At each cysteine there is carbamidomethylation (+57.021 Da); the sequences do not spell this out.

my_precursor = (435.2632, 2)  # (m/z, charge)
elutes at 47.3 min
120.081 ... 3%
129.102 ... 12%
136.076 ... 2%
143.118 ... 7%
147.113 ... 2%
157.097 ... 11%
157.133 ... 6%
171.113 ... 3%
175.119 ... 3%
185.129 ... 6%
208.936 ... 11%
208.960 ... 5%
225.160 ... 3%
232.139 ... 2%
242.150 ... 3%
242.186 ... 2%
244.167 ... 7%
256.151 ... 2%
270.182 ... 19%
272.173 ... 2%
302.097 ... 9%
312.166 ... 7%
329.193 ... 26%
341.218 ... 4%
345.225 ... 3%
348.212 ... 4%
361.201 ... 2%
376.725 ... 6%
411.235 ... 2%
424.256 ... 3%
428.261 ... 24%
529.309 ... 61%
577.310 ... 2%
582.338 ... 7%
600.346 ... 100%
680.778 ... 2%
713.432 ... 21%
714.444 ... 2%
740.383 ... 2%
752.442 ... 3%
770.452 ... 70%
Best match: VGIATVGPR
Confidence: high
Runners-up: none
PTMs: none | Theoretical neutral mass: 868.5131 Da | Mass error: -1.4 ppm | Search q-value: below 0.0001 | Protein: DUF917 domain-containing protein (BSQ49_05980, A0A3S6QP33) | Protein positions: 337-345 | Protein's organism: Liquorilactobacillus hordei | Observed mass: 868.512 Da | Residues the ladder does not order: none
Peak annotations:
120.081 ... 3% [n/a]
129.102 ... 12% [a_2]
136.076 ... 2% [n/a]
143.118 ... 7% [int. GI-CO]
147.113 ... 2% [n/a]
157.097 ... 11% [b_2]
157.133 ... 6% [int. IA-CO]
171.113 ... 3% [int. GI]
175.119 ... 3% [y_1]
185.129 ... 6% [int. IA]
208.936 ... 11% [n/a]
208.960 ... 5% [n/a]
225.160 ... 3% [n/a]
232.139 ... 2% [n/a]
242.150 ... 3% [int. GIA]
242.186 ... 2% [a_3]
244.167 ... 7% [n/a]
256.151 ... 2% [y_5-H2O^2]
270.182 ... 19% [b_3]
272.173 ... 2% [y_2]
302.097 ... 9% [n/a]
312.166 ... 7% [y_3-NH3]
329.193 ... 26% [y_3]
341.218 ... 4% [b_4]
345.225 ... 3% [n/a]
348.212 ... 4% [y_7-H2O^2]
361.201 ... 2% [n/a]
376.725 ... 6% [y_8-H2O^2]
411.235 ... 2% [y_4-NH3]
424.256 ... 3% [b_5-H2O]
428.261 ... 24% [y_4]
529.309 ... 61% [y_5]
577.310 ... 2% [n/a]
582.338 ... 7% [y_6-H2O]
600.346 ... 100% [y_6]
680.778 ... 2% [n/a]
713.432 ... 21% [y_7]
714.444 ... 2% [n/a]
740.383 ... 2% [n/a]
752.442 ... 3% [y_8-H2O]
770.452 ... 70% [y_8]

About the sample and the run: Sample details: organism: Liquorilactobacillus hordei; strain: TMW 1.1822; material: whole culture cells; treatment: none (single culture); time: 10 hour; medium: water kefir medium. enzyme=trypsin. Tandem mass spectra were obtained on Q Exactive HF by means of HCD fragmentation.